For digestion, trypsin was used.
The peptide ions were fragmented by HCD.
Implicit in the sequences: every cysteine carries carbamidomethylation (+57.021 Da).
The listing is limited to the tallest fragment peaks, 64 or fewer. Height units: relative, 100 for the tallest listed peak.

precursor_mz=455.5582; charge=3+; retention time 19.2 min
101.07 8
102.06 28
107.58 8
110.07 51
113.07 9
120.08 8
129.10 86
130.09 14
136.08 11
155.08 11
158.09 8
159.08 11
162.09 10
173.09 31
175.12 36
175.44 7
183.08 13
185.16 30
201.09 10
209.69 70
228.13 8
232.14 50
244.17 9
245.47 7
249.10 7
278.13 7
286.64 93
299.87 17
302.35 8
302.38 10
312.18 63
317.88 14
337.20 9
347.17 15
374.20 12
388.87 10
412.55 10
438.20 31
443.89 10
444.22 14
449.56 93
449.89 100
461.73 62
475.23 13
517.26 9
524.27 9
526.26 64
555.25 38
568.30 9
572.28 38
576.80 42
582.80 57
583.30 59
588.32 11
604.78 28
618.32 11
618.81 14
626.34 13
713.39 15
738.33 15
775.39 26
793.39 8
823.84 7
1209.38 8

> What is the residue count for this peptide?
It contains 12 residues.

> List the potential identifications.
1) EALEGRHPQDGR, probability 0.99

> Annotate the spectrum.
prec-NH3(3+) (449.89), y5(2+) (286.64), prec-H2O(3+) (449.56), y9(2+) (526.26), y8(2+) (461.73), y10(2+) isotope (583.30), y10(2+) (582.80), immonium H (110.07), y2 (232.14), y5 (572.28), y5-NH3 (555.25), y1 (175.12), a2 (173.09), a1 (102.06), b7-H2O (775.39), y3 (347.17), y4 (475.23), b2-H2O (183.08), y11(2+) (618.32), b2 (201.09), y11(3+) (412.55), b7 (793.39), immonium Q (101.07), y1-NH3 (158.09), y5-NH3(2+) (278.13)